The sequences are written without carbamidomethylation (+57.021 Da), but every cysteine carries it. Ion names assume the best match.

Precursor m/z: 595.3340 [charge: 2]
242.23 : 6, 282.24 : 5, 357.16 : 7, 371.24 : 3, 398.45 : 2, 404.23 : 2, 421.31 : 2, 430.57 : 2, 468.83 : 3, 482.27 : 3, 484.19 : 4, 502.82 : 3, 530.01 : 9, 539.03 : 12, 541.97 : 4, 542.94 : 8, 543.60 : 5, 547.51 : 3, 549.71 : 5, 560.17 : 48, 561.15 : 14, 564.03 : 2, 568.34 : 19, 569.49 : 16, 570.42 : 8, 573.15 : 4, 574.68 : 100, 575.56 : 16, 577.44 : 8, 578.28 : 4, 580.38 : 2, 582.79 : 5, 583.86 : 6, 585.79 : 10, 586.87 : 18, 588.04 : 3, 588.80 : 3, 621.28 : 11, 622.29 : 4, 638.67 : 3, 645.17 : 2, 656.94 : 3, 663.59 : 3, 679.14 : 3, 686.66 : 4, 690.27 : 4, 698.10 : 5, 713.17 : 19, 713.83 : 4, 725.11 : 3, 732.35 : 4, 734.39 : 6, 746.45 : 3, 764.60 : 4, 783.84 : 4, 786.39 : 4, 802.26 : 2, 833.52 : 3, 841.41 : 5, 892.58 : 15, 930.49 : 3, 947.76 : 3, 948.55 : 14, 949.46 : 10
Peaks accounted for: 404.23 is y4+, 621.28 is y6+, 734.39 is y7+, 833.52 is y8+, 948.55 is y9+, 539.03 is y10++, 357.16 is b3+, 786.39 is b7+, 530.01 is b10++ or y10-H2O++, 622.29 is y6+ iso1, 949.46 is y9+ iso1
Peptide: LKDVLGCSGKL, 99%
Formula: C51H92N14O16S
Share of listed intensity explained: 15%
Cleavages seen: 6 of 10
Source protein: Fructose-bisphosphate aldolase (B2M23_09815, A0AAC9W332)
Protein positions: 299-309
Species: Eubacterium limosum
Measured neutral mass: 1188.653 Da

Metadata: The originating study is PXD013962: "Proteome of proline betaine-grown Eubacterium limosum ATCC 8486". Sample organism: Eubacterium limosum. The sample: strain: ATCC 8486; material: cells; medium: defined medium with 50 mM proline betaine; treatment: growth substrate proline betaine. The digestion used trypsin. The instrument used was Orbitrap Fusion. MS2 resolution: low (0.5 m/z tolerance).